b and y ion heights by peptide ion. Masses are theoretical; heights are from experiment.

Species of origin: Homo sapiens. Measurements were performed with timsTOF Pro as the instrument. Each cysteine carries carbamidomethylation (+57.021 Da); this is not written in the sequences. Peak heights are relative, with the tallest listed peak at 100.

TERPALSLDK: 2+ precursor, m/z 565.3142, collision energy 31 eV
'262.140': 50 "y2"; '375.224': 53 "y3"; '387.199': 68 "b3"; '462.256': 91 "y4"; '484.251': 20 "b4"; '555.289': 43 "b5"; '575.340': 40 "y5"; '646.377': 40 "y6";
'668.373': 80 "b6"; '743.430': 100 "y7"; '755.405': 80 "b7"; '868.489': 63 "b8"; '899.531': 78 "y8"; '983.516': 85 "b9"

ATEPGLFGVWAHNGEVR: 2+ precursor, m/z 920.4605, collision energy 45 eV
'456.209': 45 "b5"; '574.294': 54 "y5"; '711.353': 34 "y6"; '716.361': 9 "b7"; '773.383': 41 "b8"; '782.390': 100 "y7"; '968.470': 23 "y8"; '1067.538': 36 "y9";
'1124.560': 23 "y10"; '1271.628': 68 "y11"

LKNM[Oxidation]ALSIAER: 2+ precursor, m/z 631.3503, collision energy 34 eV
'242.186': 37 "b2"; '304.162': 27 "y2"; '356.229': 20 "b3"; '375.199': 40 "y3"; '488.283': 19 "y4"; '503.265': 18 "b4"; '575.315': 100 "y5"; '687.386': 8 "b6";
'688.399': 57 "y6"; '759.436': 56 "y7"; '774.418': 25 "b7"; '887.502': 10 "b8"; '906.471': 28 "y8"; '958.539': 15 "b9"; '1020.514': 38 "y9"; '1087.582': 18 "b10"